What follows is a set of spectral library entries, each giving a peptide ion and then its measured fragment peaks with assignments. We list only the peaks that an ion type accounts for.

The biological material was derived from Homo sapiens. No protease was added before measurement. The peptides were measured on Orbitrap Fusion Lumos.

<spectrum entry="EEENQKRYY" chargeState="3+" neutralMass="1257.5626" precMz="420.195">
<masses>102.055 136.076 182.081 231.097 241.081 259.091 345.143 500.745 501.245 629.339 740.371 757.398 854.411 871.439 982.471 1111.512</masses>
<heights>172 345 115 174 783 48 61 254 431 275 434 139 212 466 999 586</heights>
<label>"a1" "imm(Y)" "y1" "a2" "b2-H2O" "b2" "y2" "y7++" "y3" "y4" "y5-NH3" "y5" "y6-NH3" "y6" "y7-H2O" "y8-H2O"</label>
</spectrum>
Assignment confidence: 99%

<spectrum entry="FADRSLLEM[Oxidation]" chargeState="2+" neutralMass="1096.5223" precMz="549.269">
<masses>102.055 120.081 166.053 191.117 277.085 295.095 470.308 577.271 662.361 690.357 775.444 803.441 879.420 904.493 932.482 950.467</masses>
<heights>13 214 442 89 324 102 28 46 197 416 320 999 57 265 910 42</heights>
<label>"imm(E)" "imm(F)" "y1" "a2" "y2-H2O" "y2" "int(RSLL)" "b5" "a6" "b6" "a7" "b7" "y7" "a8" "b8" "y8"</label>
</spectrum>
Assignment confidence: 99%

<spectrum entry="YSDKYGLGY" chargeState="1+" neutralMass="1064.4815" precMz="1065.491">
<masses>136.076 171.113 182.081 221.092 223.107 239.102 244.129 251.102 264.170 292.165 313.150 331.160 334.175 349.186 352.186 366.129 391.197 407.191 462.270 464.213 466.228 476.213 494.223 572.270 629.292 639.276 657.287 686.313 696.298 700.365 714.308 799.397 809.382 815.393 827.392 856.421 866.403 884.413 902.423 1047.478</masses>
<heights>451 34 35 127 122 87 600 194 28 32 193 210 137 27 30 219 114 75 101 54 36 267 408 49 290 999 833 71 96 176 520 259 87 59 294 31 38 92 58 72</heights>
<label>"imm(Y)" "int(GL)" "y1" "y2-H2O" "a2" "y2" "int(DK)" "b2" "int(KY-CO)" "int(KY)" "int(SDK-H2O)" "int(SDK)" "y3-H2O" "int(KYG)" "y3" "b3" "y4-H2O" "int(DKY)" "int(KYGL)" "int(DKYG)" "a4" "b4-H2O" "b4" "y5" "a5" "b5-H2O" "b5" "a6" "b6-H2O" "y6" "b6" "a7" "b7-H2O" "y7" "b7" "a8" "b8-H2O" "b8" "y8" "parent-H2O"</label>
</spectrum>
Assignment confidence: 99%

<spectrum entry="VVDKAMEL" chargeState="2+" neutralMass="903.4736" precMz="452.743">
<masses>132.102 171.149 175.090 199.144 203.085 243.133 244.128 261.090 261.144 314.171 315.166 331.179 332.127 343.197 392.185 403.210 414.234 442.264 446.206 460.221 463.223 495.292 513.303 574.296 591.317 616.349 644.345 688.333 706.343 745.392 755.378 773.385 787.401 805.411</masses>
<heights>197 780 15 187 25 145 52 34 29 18 94 14 53 24 22 13 79 28 152 38 18 39 70 21 81 13 102 99 999 37 13 132 42 507</heights>
<label>"y1" "a2" "int(AM-CO)" "b2" "int(AM)" "y2-H2O" "int(DK)" "int(ME)" "y2" "b3" "int(DKA)" "int(KAM)" "int(AME)" "int(VDK)" "y3" "y7++" "int(VDKA)" "b4" "int(DKAM)" "int(KAME)" "y4" "b5-H2O" "b5" "y5-NH3" "y5" "a6" "b6" "y6-H2O" "y6" "a7" "b7-H2O" "b7" "y7-H2O" "y7"</label>
</spectrum>
Assignment confidence: 99%